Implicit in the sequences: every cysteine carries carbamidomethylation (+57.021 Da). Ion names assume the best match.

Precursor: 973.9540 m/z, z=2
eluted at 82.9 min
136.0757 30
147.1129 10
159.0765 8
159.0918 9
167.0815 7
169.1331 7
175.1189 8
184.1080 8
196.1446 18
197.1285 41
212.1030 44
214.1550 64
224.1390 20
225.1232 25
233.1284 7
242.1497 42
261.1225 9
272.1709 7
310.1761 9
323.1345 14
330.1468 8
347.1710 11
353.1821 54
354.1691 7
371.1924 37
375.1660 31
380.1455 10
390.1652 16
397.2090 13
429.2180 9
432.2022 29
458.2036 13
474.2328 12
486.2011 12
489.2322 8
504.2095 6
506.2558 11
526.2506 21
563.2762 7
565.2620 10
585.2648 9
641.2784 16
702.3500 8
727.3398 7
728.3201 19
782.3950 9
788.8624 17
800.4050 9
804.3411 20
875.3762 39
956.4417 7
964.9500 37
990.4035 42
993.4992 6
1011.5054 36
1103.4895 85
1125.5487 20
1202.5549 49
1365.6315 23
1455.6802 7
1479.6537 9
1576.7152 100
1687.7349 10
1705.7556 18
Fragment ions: 1576.7152 [y13], 1103.4895 [y9], 214.1550 [a2], 353.1821 [b3-H2O], 1202.5549 [y10], 212.1030 [internal PN], 990.4035 [y8], 242.1497 [b2], 875.3762 [y7], 371.1924 [b3], 964.9500 [p-H2O++], 375.1660 [internal PNY], 136.0757 [imm(Y)], 225.1232 [b2-NH3], 1365.6315 [y11], 526.2506 [y4], 1125.5487 [b10-H2O], 804.3411 [y6], 224.1390 [b2-H2O], 728.3201 [b6-NH3], 1705.7556 [y14], 788.8624 [y13++], 641.2784 [y5], 397.2090 [y3], 474.2328 [internal PNYV], 380.1455 [internal ESY], 147.1129 [y1], 1687.7349 [y14-H2O], 565.2620 [b5-NH3], 1479.6537 [y12], 310.1761 [y2], 184.1080 [internal PN-CO], 702.3500 [internal PNYVLD], 354.1691 [b3-NH3], 727.3398 [b6-H2O], 504.2095 [internal EPNY]
Leading candidate: QIEPNYVLDAYDESYK
Confidence: almost certain
PTMs: none
Calculated monoisotopic mass: 1945.8945 Da
Precursor mass error: -0.6 ppm
Backbone bonds with an ion: 14 of 15
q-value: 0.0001
Neutral mass: 1945.893 Da
Stretches of unproven order: Q1-I2

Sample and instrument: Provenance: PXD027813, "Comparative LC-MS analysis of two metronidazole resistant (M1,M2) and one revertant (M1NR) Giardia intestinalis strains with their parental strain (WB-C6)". The biological material was derived from Giardia lamblia ATCC 50803. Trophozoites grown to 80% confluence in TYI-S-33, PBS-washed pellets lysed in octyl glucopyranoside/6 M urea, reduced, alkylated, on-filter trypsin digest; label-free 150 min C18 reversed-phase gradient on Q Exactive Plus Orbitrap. The sample: material: trophozoite cells; medium: TYI-S-33; strain: WB-C6; genotype: parental, metronidazole sensitive. The peptides result from digestion with trypsin. The measurements used Q Exactive Plus as the mass spectrometer and HCD for fragmentation.